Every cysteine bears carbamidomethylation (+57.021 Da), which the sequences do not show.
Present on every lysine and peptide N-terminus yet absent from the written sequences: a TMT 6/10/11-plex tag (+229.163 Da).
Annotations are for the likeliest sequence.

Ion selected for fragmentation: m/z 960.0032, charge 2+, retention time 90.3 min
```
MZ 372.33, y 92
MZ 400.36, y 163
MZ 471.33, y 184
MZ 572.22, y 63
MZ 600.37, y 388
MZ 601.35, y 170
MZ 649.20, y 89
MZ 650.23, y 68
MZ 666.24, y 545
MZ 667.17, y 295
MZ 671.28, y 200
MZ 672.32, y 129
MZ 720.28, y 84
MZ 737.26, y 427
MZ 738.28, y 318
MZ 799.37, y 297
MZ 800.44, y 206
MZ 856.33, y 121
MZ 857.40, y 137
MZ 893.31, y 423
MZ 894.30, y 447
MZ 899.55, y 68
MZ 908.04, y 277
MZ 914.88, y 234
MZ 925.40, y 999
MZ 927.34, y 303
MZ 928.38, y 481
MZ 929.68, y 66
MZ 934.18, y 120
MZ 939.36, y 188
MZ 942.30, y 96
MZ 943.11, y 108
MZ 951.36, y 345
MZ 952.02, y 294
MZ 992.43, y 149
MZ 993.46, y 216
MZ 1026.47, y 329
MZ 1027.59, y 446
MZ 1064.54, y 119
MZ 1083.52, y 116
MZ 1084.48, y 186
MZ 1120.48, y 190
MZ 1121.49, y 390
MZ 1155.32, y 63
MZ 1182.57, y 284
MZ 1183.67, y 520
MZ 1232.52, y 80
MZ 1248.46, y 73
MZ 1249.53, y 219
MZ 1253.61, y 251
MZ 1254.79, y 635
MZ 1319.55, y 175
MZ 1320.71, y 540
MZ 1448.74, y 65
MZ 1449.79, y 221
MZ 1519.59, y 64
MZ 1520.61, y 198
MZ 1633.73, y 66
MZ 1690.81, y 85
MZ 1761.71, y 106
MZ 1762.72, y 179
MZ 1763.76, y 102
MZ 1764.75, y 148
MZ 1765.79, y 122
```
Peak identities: y5 666.24; y6 737.26; y8 893.31; b4 600.37; b9 1026.47; b8 927.34; b6 799.37; y5 M+1 667.17; b11 1182.57; b12 1253.61; b5 671.28; y11 1120.48; b3 471.33; y13 1319.55; b4 M+1 601.35; y9 992.43; b7 856.33; b10 1083.52; a2 372.33; y5-NH3 649.20; y6-NH3 720.28; y12 1248.46; a8 899.55; y14 1448.74; y15 1519.59; a4 572.22
Proposed peptide: GLAEAQGAVGVAPFCSR - 0.99
PTMs: only the fixed ones; Calculated mass: 1917.9934 Da; Precursor error: -0.8 ppm; Intensity explained: 37%; Cleavages seen: 11 of 16; Order not shown by the fragments: G1-L2, P13-R17

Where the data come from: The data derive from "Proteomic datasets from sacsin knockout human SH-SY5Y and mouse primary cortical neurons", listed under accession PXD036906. Taxonomy: Mus musculus. Digest: trypsin. Note that fragmentation was by CID. The fragment scans are low resolution (about ±0.5 m/z).